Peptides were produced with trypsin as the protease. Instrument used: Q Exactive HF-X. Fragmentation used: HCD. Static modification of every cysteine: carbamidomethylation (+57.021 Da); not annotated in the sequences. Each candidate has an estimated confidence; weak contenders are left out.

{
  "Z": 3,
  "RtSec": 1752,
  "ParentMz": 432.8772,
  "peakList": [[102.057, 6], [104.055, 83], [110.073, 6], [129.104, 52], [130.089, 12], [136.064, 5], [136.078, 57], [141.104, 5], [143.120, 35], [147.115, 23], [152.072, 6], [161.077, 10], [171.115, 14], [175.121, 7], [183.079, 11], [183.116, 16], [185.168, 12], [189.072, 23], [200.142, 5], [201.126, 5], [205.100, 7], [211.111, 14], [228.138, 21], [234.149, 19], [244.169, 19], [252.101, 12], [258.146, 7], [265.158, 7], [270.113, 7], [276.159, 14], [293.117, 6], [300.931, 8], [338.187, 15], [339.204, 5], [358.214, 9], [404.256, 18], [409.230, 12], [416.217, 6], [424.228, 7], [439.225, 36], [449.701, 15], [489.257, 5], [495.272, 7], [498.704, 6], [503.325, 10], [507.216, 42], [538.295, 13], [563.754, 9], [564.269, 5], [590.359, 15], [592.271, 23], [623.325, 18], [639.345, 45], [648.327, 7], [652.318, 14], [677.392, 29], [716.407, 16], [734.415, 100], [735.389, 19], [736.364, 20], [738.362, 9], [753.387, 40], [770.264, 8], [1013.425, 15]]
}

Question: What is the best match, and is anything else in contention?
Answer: IGLN[Deamidated]CDQHNPK
Probability: 0.99

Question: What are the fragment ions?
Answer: 147.12 (y1+); 244.17 (y2+); 358.21 (y3+); 495.27 (y4+); 738.36 (y6+); 449.70 (y7++); 1013.43 (y8+); 507.22 (y8++); 563.75 (y9++); 592.27 (y10++); 171.12 (b2+); 129.10 (y1-H2O+); 130.09 (y1-NH3+); 498.70 (y8-NH3++); 143.12 (a2+); 110.07 (Imm-H)